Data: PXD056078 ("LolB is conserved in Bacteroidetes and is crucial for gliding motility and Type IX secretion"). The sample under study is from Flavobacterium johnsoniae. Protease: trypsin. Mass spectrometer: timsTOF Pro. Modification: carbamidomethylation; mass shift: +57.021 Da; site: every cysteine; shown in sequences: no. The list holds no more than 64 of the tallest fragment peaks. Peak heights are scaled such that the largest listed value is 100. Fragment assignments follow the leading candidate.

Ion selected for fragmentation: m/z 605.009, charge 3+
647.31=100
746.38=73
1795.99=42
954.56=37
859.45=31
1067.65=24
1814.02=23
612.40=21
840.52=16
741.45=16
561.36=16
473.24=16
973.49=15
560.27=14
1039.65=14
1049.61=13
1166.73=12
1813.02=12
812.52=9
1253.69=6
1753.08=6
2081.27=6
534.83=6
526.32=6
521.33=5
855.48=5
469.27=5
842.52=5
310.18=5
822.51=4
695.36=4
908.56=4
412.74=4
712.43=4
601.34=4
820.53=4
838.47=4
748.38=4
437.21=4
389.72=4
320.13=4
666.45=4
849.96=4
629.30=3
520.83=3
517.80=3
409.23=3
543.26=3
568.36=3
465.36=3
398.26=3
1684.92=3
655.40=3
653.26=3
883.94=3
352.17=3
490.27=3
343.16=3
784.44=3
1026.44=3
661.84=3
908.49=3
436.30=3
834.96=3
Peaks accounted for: 310.18 is y2 +YK, 473.24 is y3 +Y, 560.27 is y4 +S, 647.31 is y5 +S, 746.38 is y6 +V, 859.45 is y7 +L, 973.49 is y8 +N, 1684.92 is y14, 612.40 is b5, 741.45 is b6 +E, 840.52 is b7 +V, 954.56 is b8 +N, 1067.65 is b9 +L, 1166.73 is b10 +V, 629.30 is y5-18, 465.36 is b4-18, 822.51 is b7-18, 469.27 is b8-17^2, 1039.65 is a9, 1813.02 is p, 343.16 is internal EVN, 1814.02 is p+i
Match: KLKLEEVNLVSSYYK
Certainty: 99%
Modifications: none; Chemical formula: C84H137N19O25; Theoretical neutral mass: 1812.0033 Da; Bond coverage: 10 of 14; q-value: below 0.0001; Protein: DUF3570 domain-containing protein (BKM63_16685, A0A1J7BP85); Location: 33-47; Organism: Flavobacterium johnsoniae; Observed mass: 1812.005 Da; Stretches of unproven order: L2-E5, Y14-K15